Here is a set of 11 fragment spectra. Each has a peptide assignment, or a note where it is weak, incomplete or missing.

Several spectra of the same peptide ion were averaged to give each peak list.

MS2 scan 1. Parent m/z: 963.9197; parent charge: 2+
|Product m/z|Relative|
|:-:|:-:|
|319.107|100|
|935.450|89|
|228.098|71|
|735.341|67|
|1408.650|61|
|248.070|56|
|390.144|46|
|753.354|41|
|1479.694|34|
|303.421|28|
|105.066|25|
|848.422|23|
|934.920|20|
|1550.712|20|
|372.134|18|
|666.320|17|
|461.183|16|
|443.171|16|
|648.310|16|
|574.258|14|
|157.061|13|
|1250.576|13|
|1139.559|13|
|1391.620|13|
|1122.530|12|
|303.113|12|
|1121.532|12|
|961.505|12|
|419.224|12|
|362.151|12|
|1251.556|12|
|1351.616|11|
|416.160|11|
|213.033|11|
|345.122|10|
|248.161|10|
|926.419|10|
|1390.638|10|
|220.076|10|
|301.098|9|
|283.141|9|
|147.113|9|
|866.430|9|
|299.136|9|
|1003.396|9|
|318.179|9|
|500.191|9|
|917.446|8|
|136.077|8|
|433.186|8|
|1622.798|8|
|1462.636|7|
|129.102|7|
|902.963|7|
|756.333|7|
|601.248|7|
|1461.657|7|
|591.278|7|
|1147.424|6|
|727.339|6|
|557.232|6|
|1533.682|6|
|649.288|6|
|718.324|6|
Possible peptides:
- SC(cam)AAAGTEC(cam)LISGW(co2)GNTK [highly likely]
Modifications: carbamidomethylation on C2, carbamidomethylation on C9 and carboxylation on W14 | Bond coverage: 8 of 17
Peak labels: b3 (319.107), b2 (248.070), b4 (390.144), b4-18 (372.134), b5 (461.183), b5-18 (443.171), y12-18 (1391.620), int(C(cam)AA) (303.113), y4 (419.224), a4 (362.151), int(GW(co2)G) (345.122), y2 (248.161), a2 (220.076), b3-18 (301.098), y1 (147.113), b10-18 (1003.396), b6-18 (500.191), a5 (433.186), y1-18 (129.102), y5 (649.288)

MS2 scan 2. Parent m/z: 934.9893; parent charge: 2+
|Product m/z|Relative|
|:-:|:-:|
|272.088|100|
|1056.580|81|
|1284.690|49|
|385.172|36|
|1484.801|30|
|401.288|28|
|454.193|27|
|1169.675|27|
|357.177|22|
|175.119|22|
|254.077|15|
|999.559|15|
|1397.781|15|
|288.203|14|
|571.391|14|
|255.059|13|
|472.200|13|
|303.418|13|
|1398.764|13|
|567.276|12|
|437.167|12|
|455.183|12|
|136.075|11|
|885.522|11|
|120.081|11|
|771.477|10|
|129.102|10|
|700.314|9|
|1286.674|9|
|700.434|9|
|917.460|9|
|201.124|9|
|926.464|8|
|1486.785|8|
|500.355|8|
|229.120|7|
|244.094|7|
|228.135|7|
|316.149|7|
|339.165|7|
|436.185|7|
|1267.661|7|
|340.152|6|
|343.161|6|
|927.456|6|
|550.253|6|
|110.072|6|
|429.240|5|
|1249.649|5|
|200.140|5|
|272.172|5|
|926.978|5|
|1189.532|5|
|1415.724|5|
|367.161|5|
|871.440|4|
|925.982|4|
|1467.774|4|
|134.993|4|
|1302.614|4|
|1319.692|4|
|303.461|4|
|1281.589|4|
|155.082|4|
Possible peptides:
- (ac)-DNISLDLGNNAEAVILR [almost certain]
Modifications: acetylation on the N-terminus | Bond coverage: 15 of 16
Peak labels: b2 (272.088), y10 (1056.580), y12 (1284.690), b3 (385.172), y14 (1484.801), y3 (401.288), b4-18 (454.193), y11 (1169.675), a3 (357.177), y1 (175.119), b2-18 (254.077), y9 (999.559), y13 (1397.781), y2 (288.203), y5 (571.391), b2-17 (255.059), b4 (472.200), y13 iso1 (1398.764), b5-18 (567.276), b4-17 (455.183), y8 (885.522), y7 (771.477), b6 (700.314), y6 (700.434), int(IS) (201.124), parent-17(2+) (926.464), y4 (500.355), int(LD) (229.120), a2 (244.094), int(NI) (228.135), int(SLD) (316.149), y12-17 (1267.661), int(ISLD) (429.240), int(NI-28) (200.140), parent-17(2+) iso1 (926.978), b3-18 (367.161), parent-18(2+) (925.982), y14-17 (1467.774)

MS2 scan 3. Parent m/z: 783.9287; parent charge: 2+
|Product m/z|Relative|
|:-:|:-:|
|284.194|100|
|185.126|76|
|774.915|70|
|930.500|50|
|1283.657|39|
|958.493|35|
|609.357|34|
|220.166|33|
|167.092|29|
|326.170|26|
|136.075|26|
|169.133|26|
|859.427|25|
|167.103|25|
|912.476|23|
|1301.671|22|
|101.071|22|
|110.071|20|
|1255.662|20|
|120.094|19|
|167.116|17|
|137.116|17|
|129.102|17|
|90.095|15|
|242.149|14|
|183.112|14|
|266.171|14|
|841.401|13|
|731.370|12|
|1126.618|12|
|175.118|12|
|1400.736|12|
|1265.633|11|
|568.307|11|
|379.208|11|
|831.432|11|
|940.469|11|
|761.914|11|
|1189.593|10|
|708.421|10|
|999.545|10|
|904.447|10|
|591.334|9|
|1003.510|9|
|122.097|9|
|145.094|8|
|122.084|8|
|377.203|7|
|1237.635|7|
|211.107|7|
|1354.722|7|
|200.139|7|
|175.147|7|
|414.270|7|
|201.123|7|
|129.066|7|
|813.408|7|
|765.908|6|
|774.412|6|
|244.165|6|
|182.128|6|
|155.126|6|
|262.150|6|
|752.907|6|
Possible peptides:
- R(+10)VGGSTYQVPVEVR(+10) [almost certain]
Modifications: a heavy SILAC label on R1 and a heavy SILAC label on R14 | Bond coverage: 8 of 13
Peak labels: y2 (284.194), y1 (185.126), parent-18(2+) (774.915), a9 (930.500), b12 (1283.657), b9 (958.493), y5 (609.357), int(PVE) (326.170), imm(Y) (136.075), b8 (859.427), y12 (1301.671), imm(Q) (101.071), a12 (1255.662), y1-18 (167.116), b7 (731.370), y13 (1400.736), b6 (568.307), a8 (831.432), y6 (708.421), y8 (999.545)

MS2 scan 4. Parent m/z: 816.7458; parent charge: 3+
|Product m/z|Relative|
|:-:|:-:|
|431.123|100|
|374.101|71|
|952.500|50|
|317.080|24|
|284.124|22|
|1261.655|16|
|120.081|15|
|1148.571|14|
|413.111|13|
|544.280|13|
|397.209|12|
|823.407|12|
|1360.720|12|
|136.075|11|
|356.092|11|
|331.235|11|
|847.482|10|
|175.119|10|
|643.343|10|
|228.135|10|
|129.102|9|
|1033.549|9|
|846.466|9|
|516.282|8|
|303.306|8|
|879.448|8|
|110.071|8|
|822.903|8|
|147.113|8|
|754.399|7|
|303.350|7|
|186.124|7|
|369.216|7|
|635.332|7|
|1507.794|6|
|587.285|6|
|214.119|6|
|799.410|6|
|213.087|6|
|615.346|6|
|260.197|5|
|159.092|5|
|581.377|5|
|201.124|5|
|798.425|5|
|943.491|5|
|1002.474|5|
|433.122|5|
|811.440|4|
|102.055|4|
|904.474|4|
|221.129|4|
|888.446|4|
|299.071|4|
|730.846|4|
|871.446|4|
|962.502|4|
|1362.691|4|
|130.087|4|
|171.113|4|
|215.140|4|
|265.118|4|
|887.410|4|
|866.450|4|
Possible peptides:
- (pam)-DMGGLPDALFVIDADHEHIAIK [almost certain]
Modifications: propionamide on the N-terminus | Bond coverage: 13 of 21
Peak labels: y17(2+) (952.500), int(PDA) (284.124), y11 (1261.655), imm(F) (120.081), y10 (1148.571), int(PDALF) (544.280), int(LPDA) (397.209), y12 (1360.720), y3 (331.235), y7 (847.482), int(PDALFV) (643.343), int(GGL) (228.135), y1-18 (129.102), y9 (1033.549), y15(2+) (846.466), imm(H) (110.071), y1 (147.113), y13(2+) (754.399), y13 (1507.794), y2 (260.197), y5 (581.377), y17-18(2+) (943.491), imm(E) (102.055), y8 (962.502), y1-17 (130.087)

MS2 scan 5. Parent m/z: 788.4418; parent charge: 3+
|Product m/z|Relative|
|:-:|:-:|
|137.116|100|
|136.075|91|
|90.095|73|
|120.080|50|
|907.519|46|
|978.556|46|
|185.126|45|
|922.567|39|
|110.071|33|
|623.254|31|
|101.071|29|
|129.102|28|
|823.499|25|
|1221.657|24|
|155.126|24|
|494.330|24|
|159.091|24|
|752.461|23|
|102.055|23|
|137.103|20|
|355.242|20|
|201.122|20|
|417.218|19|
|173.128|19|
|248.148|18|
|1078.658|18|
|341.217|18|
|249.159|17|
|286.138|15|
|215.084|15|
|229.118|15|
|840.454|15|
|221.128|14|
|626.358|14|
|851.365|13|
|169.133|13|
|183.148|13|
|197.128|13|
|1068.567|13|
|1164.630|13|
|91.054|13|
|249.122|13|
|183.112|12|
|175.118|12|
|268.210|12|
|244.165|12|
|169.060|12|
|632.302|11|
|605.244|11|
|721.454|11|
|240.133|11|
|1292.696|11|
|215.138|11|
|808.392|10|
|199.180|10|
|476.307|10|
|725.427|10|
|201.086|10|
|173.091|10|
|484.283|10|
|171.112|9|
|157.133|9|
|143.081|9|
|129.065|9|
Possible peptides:
- AQVFVLKEGVAGWAGENLPLVR(+10) [highly likely]
Modifications: a heavy SILAC label on R22 | Bond coverage: 8 of 21
Peak labels: imm(F) (120.080), y8 (907.519), y9 (978.556), y1 (185.126), imm(Q) (101.071), y11 (1221.657), y4 (494.330), imm(W) (159.091), imm(E) (102.055), int(EGV) (286.138), y10 (1164.630), y6 (721.454), y12 (1292.696)

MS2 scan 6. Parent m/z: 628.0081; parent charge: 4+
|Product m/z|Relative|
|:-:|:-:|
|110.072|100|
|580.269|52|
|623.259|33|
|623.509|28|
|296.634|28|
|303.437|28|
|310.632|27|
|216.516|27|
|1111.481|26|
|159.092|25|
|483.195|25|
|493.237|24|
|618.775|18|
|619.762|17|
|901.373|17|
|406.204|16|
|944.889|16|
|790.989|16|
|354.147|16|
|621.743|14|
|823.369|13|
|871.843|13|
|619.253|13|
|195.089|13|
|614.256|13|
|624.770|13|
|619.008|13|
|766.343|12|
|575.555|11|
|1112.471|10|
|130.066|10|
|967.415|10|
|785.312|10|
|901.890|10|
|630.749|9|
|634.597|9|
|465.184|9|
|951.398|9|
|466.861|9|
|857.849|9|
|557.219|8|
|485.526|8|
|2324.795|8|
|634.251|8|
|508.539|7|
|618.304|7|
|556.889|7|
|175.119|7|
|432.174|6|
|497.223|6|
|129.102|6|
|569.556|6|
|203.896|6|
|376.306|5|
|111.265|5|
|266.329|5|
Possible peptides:
- HGSGSGHSSSY(diox)GQHGSGSGWSSSSGR [almost certain]
Modifications: dioxidation on Y11 | Bond coverage: 13 of 25
Peak labels: imm(H) (110.072), y6 (580.269), parent-18(4+) (623.509), b7(2+) (310.632), y12 (1111.481), imm(W) (159.092), b6 (483.195), y5 (493.237), y4 (406.204), b8(2+) (354.147), y8 (823.369), b2 (195.089), y13(2+) (624.770), y7 (766.343), y12 iso1 (1112.471), y10 (967.415), b6-18 (465.184), b14(3+) (466.861), y1 (175.119), b10-18(2+) (432.174)

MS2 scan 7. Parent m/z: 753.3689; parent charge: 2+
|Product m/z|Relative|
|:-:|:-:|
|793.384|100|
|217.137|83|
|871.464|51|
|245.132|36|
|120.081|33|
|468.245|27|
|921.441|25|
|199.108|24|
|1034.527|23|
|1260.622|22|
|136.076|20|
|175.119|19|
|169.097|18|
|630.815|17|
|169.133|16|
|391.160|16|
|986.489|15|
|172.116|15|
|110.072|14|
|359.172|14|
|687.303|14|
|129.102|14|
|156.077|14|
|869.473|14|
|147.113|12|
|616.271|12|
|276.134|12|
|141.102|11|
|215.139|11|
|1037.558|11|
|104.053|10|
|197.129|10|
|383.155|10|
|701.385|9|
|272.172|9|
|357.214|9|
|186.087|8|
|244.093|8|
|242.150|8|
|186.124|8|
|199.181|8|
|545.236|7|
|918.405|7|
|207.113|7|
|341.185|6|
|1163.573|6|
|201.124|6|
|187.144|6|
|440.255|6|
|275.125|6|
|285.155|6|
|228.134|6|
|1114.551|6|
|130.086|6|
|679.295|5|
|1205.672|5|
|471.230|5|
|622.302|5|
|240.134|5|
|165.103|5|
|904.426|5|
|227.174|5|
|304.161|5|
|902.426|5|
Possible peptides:
- MLPELQ(deam)PYTQER [highly likely]
Modifications: deamidation on Q6 | Bond coverage: 5 of 11
Peak labels: y6 (793.384), a2 (217.137), b2 (245.132), imm(Y) (136.076), y1 (175.119), imm(M) (104.053), b4 (471.230), y10-18(2+) (622.302), y2 (304.161)

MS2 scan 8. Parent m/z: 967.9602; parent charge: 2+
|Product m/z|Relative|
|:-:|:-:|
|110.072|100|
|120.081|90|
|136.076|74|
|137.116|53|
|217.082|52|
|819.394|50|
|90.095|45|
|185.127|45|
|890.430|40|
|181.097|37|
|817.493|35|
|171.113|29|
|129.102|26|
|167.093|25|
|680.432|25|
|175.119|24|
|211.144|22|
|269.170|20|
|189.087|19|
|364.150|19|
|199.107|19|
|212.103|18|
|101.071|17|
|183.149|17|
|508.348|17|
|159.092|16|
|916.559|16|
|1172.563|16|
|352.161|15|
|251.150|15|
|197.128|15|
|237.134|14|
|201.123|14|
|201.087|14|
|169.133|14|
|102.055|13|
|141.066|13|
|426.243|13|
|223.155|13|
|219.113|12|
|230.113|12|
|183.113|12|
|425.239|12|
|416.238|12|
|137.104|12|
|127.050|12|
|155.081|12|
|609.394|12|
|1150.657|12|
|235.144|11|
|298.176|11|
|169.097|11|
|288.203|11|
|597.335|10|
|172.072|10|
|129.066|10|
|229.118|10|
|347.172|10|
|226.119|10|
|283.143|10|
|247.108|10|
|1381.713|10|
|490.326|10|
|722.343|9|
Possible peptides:
- SEFAEN(deam)DAYVHATPLIR(cit) [about even]
Peak labels: imm(H) (110.072), imm(F) (120.081), imm(Y) (136.076), b2 (217.082), a2 (189.087), b3 (364.150), imm(E) (102.055)

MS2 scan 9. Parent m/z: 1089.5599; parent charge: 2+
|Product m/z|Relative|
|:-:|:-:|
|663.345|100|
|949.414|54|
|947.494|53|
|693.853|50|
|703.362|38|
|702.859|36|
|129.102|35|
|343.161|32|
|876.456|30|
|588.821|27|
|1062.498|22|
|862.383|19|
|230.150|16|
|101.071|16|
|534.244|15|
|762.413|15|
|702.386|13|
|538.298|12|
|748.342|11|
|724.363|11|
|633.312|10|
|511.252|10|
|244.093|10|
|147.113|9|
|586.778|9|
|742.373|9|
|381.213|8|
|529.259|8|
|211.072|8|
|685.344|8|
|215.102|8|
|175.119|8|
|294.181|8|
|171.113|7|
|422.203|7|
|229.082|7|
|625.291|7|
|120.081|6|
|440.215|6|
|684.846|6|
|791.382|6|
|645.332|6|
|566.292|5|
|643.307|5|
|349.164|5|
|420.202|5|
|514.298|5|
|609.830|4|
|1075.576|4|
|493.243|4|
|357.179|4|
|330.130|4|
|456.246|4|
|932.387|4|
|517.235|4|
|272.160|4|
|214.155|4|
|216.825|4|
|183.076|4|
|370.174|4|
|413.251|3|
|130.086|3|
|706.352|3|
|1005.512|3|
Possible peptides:
- LGGM(ox)VWRADTKANVPGGASFK [highly likely]
- LGGMVW(ox)RADTKANVPGGASFK [less likely]
The site of the modification is ambiguous.
Modifications: oxidation on M4 | Bond coverage: 11 of 20
Peak labels (top candidate): y7 (663.345), y10 (947.494), y1-18 (129.102), y9 (876.456), y12(2+) (588.821), y8 (762.413), y11(2+) (538.298), y1 (147.113), y3 (381.213), int(WRAD) (529.259), y2 (294.181), b2 (171.113), imm(F) (120.081), y7-18 (645.332), y6 (566.292), int(PGGASF) (517.235), int(PGGAS) (370.174), int(KANV) (413.251), y1-17 (130.086)

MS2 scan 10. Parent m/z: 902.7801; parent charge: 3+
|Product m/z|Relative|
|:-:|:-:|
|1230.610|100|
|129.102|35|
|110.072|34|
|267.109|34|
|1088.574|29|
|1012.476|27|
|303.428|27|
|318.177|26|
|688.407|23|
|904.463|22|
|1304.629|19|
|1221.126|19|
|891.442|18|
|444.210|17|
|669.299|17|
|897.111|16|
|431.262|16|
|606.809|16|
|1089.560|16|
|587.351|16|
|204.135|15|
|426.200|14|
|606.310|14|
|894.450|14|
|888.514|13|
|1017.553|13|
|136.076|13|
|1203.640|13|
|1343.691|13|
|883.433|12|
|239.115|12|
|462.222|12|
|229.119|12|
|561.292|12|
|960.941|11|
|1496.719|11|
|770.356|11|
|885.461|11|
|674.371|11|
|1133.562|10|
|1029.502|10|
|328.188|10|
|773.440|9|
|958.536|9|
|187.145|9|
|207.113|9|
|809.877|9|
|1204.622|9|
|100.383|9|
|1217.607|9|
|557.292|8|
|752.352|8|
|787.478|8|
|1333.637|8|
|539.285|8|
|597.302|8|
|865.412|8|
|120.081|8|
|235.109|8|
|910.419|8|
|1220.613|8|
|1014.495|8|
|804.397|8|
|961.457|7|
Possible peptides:
- HEAW(diox)ITLEKAYEDAETVTGVINGK [almost certain]
Modifications: dioxidation on W4 | Bond coverage: 16 of 23
Peak labels: y1-18 (129.102), imm(H) (110.072), b2 (267.109), y11 (1088.574), b8 (1012.476), y3 (318.177), y7 (688.407), y22(2+) iso1 (1221.126), b5 (669.299), parent-17(3+) (897.111), y4 (431.262), b10(2+) iso1 (606.809), y11 iso1 (1089.560), y6 (587.351), y2 (204.135), b10(2+) (606.310), y9 (888.514), y10 (1017.553), imm(Y) (136.076), y12 (1203.640), b7 (883.433), a2 (239.115), b6 (770.356), int(AY-28) (207.113), b13(2+) (809.877), b12(2+) (752.352), y8 (787.478), b10-18(2+) (597.302), b7-18 (865.412), int(AY) (235.109), y22(2+) (1220.613)

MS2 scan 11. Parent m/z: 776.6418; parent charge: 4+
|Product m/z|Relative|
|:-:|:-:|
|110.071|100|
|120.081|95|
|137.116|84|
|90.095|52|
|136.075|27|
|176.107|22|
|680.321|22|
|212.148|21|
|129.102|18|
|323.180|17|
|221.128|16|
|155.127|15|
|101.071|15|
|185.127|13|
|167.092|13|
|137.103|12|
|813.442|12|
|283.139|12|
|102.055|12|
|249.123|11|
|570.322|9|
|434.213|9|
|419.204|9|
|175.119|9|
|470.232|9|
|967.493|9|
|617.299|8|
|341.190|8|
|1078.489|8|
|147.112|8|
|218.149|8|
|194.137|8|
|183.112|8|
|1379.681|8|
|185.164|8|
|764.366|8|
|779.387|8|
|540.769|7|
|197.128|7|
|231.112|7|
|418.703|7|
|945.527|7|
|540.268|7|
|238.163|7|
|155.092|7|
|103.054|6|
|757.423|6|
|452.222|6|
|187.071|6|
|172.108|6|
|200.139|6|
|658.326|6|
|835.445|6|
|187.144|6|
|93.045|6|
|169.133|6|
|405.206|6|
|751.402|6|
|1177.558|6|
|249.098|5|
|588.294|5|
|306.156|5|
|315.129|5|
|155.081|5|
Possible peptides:
- FTDTK(+8)GKEQHVTIPAHQVNAEFFEEGK(+8) [highly likely]
Modifications: a heavy SILAC label on K5 and a heavy SILAC label on K27 | Bond coverage: 10 of 26
Peak labels: imm(H) (110.071), imm(F) (120.081), y1-18 (137.116), y2 (212.148), y3-18 (323.180), a2 (221.128), y1 (155.127), imm(Q) (101.071), imm(E) (102.055), b2 (249.123), int(PAHQ) (434.213), y4 (470.232), y5 (617.299), y3 (341.190), y9 (1078.489), y2-18 (194.137), y6 (764.366), b2-18 (231.112), y4-18 (452.222), b6 (658.326), y10 (1177.558), int(PAH) (306.156), int(NAE) (315.129)

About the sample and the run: In terms of species, the sample is from Escherichia coli. Fragmentation technique: HCD.